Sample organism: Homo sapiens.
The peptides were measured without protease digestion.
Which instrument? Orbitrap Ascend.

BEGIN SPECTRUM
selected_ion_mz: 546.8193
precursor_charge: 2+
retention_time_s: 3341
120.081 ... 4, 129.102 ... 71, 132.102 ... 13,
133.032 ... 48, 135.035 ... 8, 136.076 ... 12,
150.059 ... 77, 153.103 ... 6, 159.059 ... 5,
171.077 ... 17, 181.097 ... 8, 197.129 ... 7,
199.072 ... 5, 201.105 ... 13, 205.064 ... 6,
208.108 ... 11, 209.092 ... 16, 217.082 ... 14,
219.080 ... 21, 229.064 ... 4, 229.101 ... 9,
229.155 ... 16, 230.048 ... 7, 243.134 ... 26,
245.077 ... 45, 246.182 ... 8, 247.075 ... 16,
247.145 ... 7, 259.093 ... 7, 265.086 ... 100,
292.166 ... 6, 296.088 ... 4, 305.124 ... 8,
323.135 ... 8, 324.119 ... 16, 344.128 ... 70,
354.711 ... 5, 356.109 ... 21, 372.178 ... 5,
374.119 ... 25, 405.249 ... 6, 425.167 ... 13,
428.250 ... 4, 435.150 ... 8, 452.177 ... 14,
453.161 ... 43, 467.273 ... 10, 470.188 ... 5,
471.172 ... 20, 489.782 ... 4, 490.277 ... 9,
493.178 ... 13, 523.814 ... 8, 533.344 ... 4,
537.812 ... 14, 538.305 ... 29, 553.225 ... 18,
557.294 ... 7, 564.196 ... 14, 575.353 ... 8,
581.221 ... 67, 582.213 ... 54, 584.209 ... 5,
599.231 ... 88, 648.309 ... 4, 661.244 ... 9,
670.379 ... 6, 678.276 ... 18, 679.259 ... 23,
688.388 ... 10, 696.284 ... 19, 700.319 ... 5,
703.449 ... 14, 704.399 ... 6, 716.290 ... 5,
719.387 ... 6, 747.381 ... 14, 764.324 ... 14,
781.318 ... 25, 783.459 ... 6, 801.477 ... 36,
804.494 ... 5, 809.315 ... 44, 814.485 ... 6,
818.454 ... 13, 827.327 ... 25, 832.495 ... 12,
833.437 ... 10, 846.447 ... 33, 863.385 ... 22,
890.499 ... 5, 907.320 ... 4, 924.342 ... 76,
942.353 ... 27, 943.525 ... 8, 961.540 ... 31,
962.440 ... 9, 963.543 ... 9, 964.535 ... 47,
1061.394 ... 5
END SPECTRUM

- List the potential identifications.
  KYLKAVEEL (prob. 0.99)

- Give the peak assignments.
  132.102 → y1
136.076 → Y immonium
243.134 → y2-H2O
292.166 → b2
372.178 → y3-H2O
405.249 → b3
533.344 → b4
537.812 → precursor-H2O²⁺
538.305 → precursor-NH3²⁺
670.379 → y6-H2O
688.388 → y6
703.449 → b6
783.459 → y7-H2O
801.477 → y7
804.494 → a7
814.485 → b7-H2O
832.495 → b7
943.525 → b8-H2O
961.540 → b8
964.535 → y8
Apparently also in the isolation window: QPDEEPMDM (2+, m/z 546.21): y1 150.059, y2 265.086, b4 470.188, y4 493.178, b5 599.231, b6 696.284, b7 827.327, b8 942.353